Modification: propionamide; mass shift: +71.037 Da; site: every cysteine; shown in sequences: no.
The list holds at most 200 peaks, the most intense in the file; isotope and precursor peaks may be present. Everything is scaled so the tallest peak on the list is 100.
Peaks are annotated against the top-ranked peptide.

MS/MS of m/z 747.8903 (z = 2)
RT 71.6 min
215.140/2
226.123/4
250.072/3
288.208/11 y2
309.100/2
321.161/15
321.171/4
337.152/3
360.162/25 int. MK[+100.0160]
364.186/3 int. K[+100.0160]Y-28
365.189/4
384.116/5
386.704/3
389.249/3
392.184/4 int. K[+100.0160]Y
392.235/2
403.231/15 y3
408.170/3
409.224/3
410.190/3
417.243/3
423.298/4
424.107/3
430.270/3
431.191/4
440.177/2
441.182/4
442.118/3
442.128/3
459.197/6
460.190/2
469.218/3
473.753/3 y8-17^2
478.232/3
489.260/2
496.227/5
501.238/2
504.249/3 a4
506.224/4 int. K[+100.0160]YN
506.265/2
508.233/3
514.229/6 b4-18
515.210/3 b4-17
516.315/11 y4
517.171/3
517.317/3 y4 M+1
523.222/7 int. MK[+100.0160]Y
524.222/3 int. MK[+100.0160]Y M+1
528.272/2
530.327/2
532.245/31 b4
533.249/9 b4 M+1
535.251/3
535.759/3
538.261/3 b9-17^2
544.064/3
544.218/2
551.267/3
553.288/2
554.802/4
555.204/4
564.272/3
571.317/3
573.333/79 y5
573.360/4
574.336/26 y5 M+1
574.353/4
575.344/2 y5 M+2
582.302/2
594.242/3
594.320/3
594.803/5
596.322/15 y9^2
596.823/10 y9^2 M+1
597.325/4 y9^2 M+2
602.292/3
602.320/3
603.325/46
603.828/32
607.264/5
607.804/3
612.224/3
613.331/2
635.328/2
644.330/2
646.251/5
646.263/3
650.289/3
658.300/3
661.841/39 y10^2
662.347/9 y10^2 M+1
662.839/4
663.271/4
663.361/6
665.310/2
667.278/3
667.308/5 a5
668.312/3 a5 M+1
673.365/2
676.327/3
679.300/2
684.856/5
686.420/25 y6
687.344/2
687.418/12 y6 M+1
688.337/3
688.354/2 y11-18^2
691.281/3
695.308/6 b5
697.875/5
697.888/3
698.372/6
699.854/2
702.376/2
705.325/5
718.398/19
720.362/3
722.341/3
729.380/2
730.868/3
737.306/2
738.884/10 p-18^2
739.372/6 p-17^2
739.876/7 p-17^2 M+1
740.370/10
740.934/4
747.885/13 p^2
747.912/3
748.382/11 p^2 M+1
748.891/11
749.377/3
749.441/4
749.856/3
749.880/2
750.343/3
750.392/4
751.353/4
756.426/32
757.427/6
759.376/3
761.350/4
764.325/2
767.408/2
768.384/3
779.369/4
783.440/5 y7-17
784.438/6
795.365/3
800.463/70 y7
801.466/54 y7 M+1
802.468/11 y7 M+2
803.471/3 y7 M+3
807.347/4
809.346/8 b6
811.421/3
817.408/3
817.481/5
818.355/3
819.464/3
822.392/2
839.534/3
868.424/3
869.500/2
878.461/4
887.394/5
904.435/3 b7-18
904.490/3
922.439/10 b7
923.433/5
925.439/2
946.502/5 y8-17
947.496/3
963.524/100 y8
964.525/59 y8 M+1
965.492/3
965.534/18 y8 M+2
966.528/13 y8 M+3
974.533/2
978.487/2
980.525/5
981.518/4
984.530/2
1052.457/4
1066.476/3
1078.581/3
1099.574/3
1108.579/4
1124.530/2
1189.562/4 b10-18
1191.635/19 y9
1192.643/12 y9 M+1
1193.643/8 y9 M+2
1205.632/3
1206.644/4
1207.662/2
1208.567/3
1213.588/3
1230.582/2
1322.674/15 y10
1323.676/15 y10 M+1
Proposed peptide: TAMK[+100.0160]YNLGLDLR (90%)
Bonds covered: 9 of 11
Neutral mass: 1493.766 Da

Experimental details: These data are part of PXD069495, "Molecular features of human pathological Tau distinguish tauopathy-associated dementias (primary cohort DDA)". Material from Homo sapiens was analysed. Recorded for this sample: material: cerebral cortex; clinical group: Alzheimer disease; extract: sarkosyl-insoluble fraction. The sample was digested using trypsin. The mass spectrometer used for acquisition was timsTOF Pro.